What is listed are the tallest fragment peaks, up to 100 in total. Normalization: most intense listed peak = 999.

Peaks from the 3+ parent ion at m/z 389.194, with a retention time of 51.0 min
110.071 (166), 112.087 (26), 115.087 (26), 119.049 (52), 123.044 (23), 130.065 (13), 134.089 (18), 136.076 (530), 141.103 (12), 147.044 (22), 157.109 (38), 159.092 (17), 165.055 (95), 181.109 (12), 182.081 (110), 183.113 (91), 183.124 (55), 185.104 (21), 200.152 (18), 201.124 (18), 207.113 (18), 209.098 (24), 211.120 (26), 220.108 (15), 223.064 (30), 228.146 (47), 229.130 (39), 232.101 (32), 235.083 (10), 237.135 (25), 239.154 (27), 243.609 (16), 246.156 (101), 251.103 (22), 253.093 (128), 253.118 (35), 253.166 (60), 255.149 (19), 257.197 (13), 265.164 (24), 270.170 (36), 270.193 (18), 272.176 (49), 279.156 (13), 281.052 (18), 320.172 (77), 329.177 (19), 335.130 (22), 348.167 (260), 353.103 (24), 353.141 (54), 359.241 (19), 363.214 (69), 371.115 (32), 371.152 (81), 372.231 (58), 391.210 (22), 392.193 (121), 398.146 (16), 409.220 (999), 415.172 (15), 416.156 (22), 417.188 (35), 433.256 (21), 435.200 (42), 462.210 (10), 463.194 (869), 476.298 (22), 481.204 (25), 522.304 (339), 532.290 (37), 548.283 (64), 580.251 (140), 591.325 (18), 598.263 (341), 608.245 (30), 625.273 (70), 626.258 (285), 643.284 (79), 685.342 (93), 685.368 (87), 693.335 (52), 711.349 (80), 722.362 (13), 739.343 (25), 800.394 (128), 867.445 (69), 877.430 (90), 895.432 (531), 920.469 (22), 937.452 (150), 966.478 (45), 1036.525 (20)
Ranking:
* EVHDYIRAY, 0.99
PTMs: none
Calculated mass: 1164.5564 Da
Matched intensity: 58%
Source protein: GRB10-interacting GYF protein 2 (GIGYF2, Q6Y7W6)
Observed mass: 1164.560 Da
Peak annotations: immonium H (110.071), immonium R-NH3 (112.087), immonium Y (136.076), y1 (182.081), int RA-CO (200.152), a2 (201.124), int RA (228.146), b4-H2O^2 (232.101), int VH (237.135), int HD (253.093), y2 (253.118), int IR (270.193), b3-H2O (348.167), y3-H2O (391.210), y3-NH3 (392.193), y3 (409.220), int HDY (416.156), int YIR (433.256), b4-H2O (463.194), b4 (481.204), y4 (522.304), int DYIR (548.283), b5-H2O (626.258), y5 (685.368), b6-H2O (739.343), y6 (800.394), y7 (937.452), b8-H2O (966.478), y8 (1036.525)

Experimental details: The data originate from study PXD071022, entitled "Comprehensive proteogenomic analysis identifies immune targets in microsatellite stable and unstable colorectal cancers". Sample organism: Homo sapiens. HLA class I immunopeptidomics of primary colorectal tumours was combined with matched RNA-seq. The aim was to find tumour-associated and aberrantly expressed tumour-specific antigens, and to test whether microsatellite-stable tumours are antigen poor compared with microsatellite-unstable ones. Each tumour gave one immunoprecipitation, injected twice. Conditions of this sample: material: primary tumor tissue (large intestine); clinical group: colorectal adenocarcinoma; extract: HLA class I peptides (W6/32 immunoprecipitation). The samples were not digested with a protease. Instrument = Orbitrap Ascend.